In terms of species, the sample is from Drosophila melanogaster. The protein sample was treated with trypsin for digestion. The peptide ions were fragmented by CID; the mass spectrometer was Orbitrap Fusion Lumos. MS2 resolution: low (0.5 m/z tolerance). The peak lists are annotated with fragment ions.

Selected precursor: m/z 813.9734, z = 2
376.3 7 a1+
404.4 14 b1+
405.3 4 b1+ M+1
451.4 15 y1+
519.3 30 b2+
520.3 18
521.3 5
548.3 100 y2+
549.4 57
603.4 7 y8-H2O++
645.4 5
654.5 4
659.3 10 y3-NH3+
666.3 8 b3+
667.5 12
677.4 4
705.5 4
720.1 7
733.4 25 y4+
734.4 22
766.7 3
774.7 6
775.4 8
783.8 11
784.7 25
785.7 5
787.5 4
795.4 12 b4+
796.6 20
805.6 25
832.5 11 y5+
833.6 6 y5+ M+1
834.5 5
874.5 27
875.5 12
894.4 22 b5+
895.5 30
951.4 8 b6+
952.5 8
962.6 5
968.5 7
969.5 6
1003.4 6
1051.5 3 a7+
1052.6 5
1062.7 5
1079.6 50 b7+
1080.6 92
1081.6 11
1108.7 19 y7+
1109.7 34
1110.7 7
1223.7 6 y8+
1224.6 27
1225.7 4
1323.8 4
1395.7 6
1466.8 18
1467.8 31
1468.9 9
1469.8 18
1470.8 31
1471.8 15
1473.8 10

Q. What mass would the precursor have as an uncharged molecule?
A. First m/z − 1.00728, then × 2: 1625.932 Da.

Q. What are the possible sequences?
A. [+304.2071]-VDFEVGQPK[+304.2071], firm

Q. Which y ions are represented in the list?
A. y1, y2, y4, y5, y7 and y8.